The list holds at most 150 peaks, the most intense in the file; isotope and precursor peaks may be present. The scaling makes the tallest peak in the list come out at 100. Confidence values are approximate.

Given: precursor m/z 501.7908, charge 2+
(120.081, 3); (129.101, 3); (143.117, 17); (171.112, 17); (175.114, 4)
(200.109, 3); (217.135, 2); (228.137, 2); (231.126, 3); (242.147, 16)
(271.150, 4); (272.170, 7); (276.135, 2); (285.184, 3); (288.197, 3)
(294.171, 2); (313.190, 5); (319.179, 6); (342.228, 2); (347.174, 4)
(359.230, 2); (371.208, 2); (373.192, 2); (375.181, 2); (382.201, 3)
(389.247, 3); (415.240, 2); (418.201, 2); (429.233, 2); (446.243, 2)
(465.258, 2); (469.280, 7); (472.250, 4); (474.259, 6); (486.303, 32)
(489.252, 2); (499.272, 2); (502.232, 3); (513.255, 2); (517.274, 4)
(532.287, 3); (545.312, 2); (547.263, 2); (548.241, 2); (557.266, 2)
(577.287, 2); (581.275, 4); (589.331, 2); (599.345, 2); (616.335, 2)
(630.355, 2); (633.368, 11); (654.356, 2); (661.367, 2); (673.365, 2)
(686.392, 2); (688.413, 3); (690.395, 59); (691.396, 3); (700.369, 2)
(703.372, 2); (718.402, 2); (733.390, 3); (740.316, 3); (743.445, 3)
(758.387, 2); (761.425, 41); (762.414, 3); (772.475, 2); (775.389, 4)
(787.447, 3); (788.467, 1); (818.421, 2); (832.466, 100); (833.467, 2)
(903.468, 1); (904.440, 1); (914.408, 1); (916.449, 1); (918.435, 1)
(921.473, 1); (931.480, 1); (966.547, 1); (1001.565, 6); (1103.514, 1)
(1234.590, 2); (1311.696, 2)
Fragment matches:
120.081: immonium F
143.117: a2
171.112: b2
242.147: b3
276.135: int AGF
288.197: y2
313.190: b4
389.247: y3
469.280: y4-NH3
486.303: y4
499.272: b6-H2O
517.274: b6
616.335: y5-NH3
633.368: y5
673.365: y6-NH3
690.395: y6
691.396: y6 M+1
761.425: y7
832.466: y8
833.467: y8 M+1
Ranked matches:
1) AVAAGFPTLR 99%
Precursor mass error: +1.2 ppm; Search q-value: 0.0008; Neutral mass: 1001.567 Da

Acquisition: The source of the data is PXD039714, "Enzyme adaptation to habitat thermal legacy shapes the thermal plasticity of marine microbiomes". Sample details: organism: marine sediment microbial community; material: marine sediment proteome. Proteins were cut into peptides with trypsin. Source instrument: TripleTOF 5600.